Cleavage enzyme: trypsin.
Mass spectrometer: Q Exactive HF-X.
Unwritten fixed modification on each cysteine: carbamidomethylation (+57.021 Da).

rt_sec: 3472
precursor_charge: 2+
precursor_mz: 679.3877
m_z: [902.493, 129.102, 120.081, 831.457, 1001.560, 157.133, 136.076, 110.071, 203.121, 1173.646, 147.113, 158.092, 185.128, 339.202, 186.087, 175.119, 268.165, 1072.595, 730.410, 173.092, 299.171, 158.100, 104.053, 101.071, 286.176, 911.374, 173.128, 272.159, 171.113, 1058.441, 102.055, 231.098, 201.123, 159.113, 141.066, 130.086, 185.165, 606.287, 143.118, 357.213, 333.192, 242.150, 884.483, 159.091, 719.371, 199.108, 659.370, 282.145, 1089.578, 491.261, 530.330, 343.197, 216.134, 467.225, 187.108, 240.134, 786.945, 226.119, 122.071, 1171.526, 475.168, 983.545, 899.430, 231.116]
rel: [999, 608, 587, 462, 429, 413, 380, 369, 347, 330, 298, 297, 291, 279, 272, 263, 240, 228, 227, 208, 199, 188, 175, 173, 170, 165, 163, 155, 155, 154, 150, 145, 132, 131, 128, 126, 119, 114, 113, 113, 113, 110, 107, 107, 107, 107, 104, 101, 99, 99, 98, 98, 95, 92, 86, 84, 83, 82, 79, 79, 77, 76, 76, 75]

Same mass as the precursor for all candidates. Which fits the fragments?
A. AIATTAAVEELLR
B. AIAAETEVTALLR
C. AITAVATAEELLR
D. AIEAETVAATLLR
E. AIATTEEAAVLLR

Selected: C, AITAVATAEELLR.

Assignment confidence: 0.99
Peak labels: y_1 (175.12), y_4 (530.33), y_5 (659.37), y_6 (730.41), y_7 (831.46), y_8 (902.49), y_9 (1001.56), y_10 (1072.60), y_11 (1173.65), b_2 (185.13), b_3 (286.18), b_4 (357.21), y_1-17 (158.09), y_8-18 (884.48), y_9-18 (983.55), b_3-18 (268.17), b_4-18 (339.20), a_2 (157.13), AV-28 internal (143.12), AV internal (171.11), TA internal (173.09), AVA internal (242.15), TAV internal (272.16), TAVA internal (343.20), immonium E (102.06)